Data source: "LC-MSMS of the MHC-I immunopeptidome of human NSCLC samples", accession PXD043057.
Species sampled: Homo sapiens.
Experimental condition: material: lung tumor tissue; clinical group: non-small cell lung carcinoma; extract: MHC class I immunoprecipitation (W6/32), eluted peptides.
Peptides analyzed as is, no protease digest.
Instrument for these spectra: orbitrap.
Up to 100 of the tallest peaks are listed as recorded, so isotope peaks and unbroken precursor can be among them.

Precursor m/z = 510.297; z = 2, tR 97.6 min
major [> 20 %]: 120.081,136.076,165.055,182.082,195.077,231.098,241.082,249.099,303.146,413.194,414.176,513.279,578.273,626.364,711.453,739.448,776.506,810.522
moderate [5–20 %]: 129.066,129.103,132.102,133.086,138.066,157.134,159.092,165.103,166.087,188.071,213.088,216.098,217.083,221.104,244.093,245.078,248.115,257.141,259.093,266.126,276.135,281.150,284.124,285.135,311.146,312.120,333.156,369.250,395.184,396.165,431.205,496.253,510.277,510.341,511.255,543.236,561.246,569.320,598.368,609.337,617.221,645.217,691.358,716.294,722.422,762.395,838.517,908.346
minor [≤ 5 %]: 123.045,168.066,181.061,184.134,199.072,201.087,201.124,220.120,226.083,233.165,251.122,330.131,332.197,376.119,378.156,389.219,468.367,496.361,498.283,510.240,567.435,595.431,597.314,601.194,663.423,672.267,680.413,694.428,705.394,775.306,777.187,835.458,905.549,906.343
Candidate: NEIRLIVY
Chance of being right: 0.99
Mods: none
Elemental formula: C47H78N12O13
Explained intensity: 30%
Protein's organism: Homo sapiens
Neutral mass: 1018.579 Da
Residues whose order the peaks leave open: none
Peak labels:
* 182.082 = y1
* 281.150 = y2
* 663.423 = y5
* 776.506 = y6
* 905.549 = y7
* 244.093 = b2
* 513.279 = b4
* 257.141 = b4 2+
* 626.364 = b5
* 739.448 = b6
* 838.517 = b7
* 226.083 = b2-H2O
* 496.253 = b4-NH3
* 609.337 = b5-NH3
* 722.422 = b6-NH3
* 216.098 = a2
* 598.368 = a5
* 711.453 = a6
* 810.522 = a7
* 496.361 = int IRLI
* 136.076 = Imm-Y